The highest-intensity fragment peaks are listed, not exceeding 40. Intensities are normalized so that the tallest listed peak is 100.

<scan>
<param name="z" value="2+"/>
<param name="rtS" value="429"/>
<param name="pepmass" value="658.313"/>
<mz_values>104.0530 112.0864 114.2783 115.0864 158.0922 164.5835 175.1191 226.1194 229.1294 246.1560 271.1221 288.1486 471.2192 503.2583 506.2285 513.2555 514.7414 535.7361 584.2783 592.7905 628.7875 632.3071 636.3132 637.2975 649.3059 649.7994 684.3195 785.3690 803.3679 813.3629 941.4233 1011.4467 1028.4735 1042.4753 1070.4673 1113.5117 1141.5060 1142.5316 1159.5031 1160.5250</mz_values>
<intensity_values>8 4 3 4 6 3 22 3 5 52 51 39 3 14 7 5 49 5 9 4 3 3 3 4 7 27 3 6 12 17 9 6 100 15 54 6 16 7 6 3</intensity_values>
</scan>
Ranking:
* MRPQGNEQEAR 99%
PTMs: none
Monoisotopic mass: 1314.6099 Da
Share of listed intensity explained: 94%
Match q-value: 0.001
Neutral mass: 1314.611 Da
Ion assignments: 104.0530 immonium M, 112.0864 immonium R-NH3, 158.0922 y1-NH3, 175.1191 y1, 226.1194 int(PQ), 229.1294 y2-NH3, 246.1560 y2, 271.1221 b2-NH3, 288.1486 b2, 471.2192 b8²⁺, 503.2583 y4, 506.2285 y9-NH3²⁺, 513.2555 b4, 514.7414 y9²⁺, 535.7361 b9²⁺, 584.2783 y10-NH3²⁺, 592.7905 y10²⁺, 649.3059 p-H2O²⁺, 649.7994 p-NH3²⁺, 684.3195 b6, 785.3690 a7, 803.3679 y7, 813.3629 b7, 941.4233 b8, 1011.4467 y9-NH3, 1028.4735 y9, 1042.4753 a9, 1070.4673 b9, 1113.5117 a10, 1141.5060 b10

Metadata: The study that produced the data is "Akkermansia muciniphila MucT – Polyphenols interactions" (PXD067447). Material from Akkermansia muciniphila ATCC BAA-835 was analysed. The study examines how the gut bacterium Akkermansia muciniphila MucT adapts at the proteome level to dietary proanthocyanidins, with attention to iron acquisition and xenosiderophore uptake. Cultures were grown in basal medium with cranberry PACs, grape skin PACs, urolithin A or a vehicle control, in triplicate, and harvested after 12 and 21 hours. The enzyme used for digestion was trypsin. Instrument used: Orbitrap Exploris 480. Fragmentation used: HCD.